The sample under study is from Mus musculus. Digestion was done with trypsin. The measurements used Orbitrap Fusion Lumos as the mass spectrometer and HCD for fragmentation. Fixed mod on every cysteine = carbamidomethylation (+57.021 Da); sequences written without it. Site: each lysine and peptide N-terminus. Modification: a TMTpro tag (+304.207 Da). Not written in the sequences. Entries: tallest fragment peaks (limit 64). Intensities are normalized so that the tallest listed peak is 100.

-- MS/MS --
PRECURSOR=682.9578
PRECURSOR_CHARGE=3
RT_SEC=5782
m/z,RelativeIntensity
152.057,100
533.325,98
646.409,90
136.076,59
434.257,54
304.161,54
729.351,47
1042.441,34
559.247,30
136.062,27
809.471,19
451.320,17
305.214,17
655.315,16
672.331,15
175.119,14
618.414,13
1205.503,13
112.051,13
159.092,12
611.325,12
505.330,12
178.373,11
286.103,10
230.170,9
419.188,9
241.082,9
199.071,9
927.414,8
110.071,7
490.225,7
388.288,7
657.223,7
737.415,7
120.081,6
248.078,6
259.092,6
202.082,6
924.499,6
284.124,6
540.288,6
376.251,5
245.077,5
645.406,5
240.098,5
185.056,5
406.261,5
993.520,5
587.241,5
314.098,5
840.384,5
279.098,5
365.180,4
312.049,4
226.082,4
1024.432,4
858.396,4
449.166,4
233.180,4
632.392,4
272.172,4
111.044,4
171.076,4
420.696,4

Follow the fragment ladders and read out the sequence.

A precursor at m/z 682.9578 with charge 3+ means a neutral mass of 2045.852 Da.

Start at 19.018 (water plus a proton) and follow the y series from the C-terminus:
y1 175.119: +156.101 = R
y2 304.161: +129.042 = E
y3 419.188: +115.027 = D
y4 490.225: +71.037 = A
y5 657.223: +166.998 = S(+79.97)
From the final y ion to the full peptide (MH+): 1389.64 = a gap, not read here

Reading the b ions from the N-terminus, with a proton (1.007) as the start:
b1 434.257: +433.250 = E with the terminal +304.21
b2 533.325: +99.068 = V
b3 646.409: +113.084 = L/I
b4 809.471: +163.062 = Y
b5 924.499: +115.028 = D

Between the cleavages of b 924.499 and y 657.223, by the precursor mass: 466.14 = a gap, not read here

Reading, N- to C-terminus: EVLYD[466.14]S[Phospho]ADER (unresolved stretches are given as masses). L = Leu or Ile.

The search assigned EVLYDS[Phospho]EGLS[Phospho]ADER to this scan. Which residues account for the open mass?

466.14 = S[Phospho]EGL (calculated 466.146)
Total: 2045.856 Da calculated, 2045.852 Da from the precursor.

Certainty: firm, 99%
Ion assignments: 136.076 = imm Y; 175.119 = y1; 245.077 = DE internal; 279.098 = YD internal; 304.161 = y2; 305.214 = whole tag; 365.180 = y7-H3PO4++; 406.261 = a1; 419.188 = y3; 434.257 = b1; 490.225 = y4; 505.330 = a2; 533.325 = b2; 559.247 = y5-H3PO4; 618.414 = a3; 646.409 = b3; 657.223 = y5; 672.331 = y6-H3PO4; 729.351 = y7-H3PO4; 809.471 = b4; 858.396 = y8-H3PO4; 924.499 = b5; 993.520 = b6-H3PO4